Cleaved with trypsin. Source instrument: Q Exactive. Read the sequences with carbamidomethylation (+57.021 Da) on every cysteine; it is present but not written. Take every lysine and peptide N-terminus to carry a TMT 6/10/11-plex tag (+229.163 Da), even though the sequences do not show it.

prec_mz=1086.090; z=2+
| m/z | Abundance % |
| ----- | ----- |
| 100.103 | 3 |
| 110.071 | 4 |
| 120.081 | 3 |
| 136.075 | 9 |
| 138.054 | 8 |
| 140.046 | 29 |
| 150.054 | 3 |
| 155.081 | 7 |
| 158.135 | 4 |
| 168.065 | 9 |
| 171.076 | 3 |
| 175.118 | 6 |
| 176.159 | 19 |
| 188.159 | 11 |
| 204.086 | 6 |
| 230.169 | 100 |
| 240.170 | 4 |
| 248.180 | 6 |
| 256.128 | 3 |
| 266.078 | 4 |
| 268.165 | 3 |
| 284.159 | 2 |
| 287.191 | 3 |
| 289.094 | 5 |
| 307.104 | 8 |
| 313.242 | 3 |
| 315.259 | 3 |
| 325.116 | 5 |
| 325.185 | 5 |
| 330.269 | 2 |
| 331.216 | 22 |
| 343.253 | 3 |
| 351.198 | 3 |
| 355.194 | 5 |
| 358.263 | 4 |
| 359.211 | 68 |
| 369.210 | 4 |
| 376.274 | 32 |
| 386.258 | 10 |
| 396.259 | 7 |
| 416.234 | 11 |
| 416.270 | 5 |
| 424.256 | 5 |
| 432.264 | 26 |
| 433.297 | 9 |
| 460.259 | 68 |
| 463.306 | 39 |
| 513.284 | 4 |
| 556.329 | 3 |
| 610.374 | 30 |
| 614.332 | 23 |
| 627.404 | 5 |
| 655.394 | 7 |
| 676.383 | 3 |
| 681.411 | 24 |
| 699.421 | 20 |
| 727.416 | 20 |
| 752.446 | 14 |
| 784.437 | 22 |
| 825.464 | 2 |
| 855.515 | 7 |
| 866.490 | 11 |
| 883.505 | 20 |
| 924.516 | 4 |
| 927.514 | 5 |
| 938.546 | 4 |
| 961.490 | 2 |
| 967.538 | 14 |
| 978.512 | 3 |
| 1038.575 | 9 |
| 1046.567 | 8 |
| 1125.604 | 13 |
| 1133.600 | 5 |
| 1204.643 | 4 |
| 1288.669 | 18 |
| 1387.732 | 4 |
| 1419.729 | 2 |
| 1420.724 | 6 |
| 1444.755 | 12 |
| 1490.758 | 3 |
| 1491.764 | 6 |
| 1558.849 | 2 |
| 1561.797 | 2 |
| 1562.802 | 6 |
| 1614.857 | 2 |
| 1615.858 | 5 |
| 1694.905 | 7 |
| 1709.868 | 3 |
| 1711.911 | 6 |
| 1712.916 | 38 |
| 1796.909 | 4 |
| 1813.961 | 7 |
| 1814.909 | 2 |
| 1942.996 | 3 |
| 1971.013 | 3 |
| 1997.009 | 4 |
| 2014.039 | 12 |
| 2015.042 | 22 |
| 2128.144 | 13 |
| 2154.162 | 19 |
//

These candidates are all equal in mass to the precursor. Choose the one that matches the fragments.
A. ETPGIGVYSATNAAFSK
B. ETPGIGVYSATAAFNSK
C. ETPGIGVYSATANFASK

Candidate A, ETPGIGVYSATNAAFSK. The b and y ions that match come to 26 for A, 20 for B and 22 for C.

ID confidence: 0.99
Annotated peaks: immonium F at 120.081; immonium Y at 136.075; int PG at 155.081; tag ion at 230.169; int TPG at 256.128; int PGI at 268.165; int PGIG at 325.185; a(1) at 331.216; y(1)-H2O at 358.263; b(1) at 359.211; int TPGI at 369.210; y(1) at 376.274; int PGIGV at 424.256; a(2) at 432.264; b(2) at 460.259; y(2) at 463.306; y(3) at 610.374; b(4) at 614.332; y(4) at 681.411; a(5) at 699.421; b(5) at 727.416; y(5) at 752.446; b(6) at 784.437; a(7) at 855.515; y(6) at 866.490; b(7) at 883.505; y(7) at 967.538; y(8) at 1038.575; b(8) at 1046.567; y(9) at 1125.604; b(9) at 1133.600; b(10) at 1204.643; y(10) at 1288.669; y(11) at 1387.732; b(12) at 1419.729; y(12) at 1444.755; b(13) at 1490.758; b(14) at 1561.797; y(14) at 1614.857; y(15) at 1711.911